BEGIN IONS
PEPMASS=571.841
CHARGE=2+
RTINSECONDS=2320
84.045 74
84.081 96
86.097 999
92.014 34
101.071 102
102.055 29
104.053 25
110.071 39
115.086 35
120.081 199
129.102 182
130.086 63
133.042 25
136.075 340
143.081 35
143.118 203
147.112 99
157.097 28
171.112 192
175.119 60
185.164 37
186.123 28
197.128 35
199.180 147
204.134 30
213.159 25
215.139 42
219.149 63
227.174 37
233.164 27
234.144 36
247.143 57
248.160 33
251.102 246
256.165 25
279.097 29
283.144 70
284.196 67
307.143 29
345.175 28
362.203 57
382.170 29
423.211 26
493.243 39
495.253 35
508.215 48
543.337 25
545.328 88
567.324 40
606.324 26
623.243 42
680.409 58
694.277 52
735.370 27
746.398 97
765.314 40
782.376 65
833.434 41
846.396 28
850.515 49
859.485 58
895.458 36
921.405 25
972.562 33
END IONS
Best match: AVIISNPTISK
Confidence: 0.99
Other candidates: none in contention
Mods: none
Calculated mass: 1141.6707 Da
Share of listed intensity explained: 44%
Bonds covered: 6 of 10
Species: Phaeocystis antarctica
Order taken from the database: A1-V2, S5-N6, P7-I9
Labelled peaks:
Imm-L/I	86.097
a2	143.118
b2	171.112
y1-18	129.102
y1	147.112
y7	746.398
Imm-K-17	84.081
y5	545.328
b3	284.196
y1-17	130.086
y8	859.485
y2	234.144
y9	972.562
Further peaks fit a co-eluting peptide: DYQELMNTK/2 at m/z 571.26, with y2 248.160, b2 279.097, y3 362.203, y4 493.243, y5 606.324, y6 735.370

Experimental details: Material from Phaeocystis antarctica was analysed. The study examines how the Antarctic haptophyte Phaeocystis antarctica responds to a matrix of iron and vitamin B12 conditions, testing whether it requires B12. Cultures were analysed by label-free shotgun proteomics with proteogenomics, which detected a B12-independent methionine synthase fusion protein (MetE-fusion). Digestion was done with trypsin. Acquisition instrument: Q Exactive.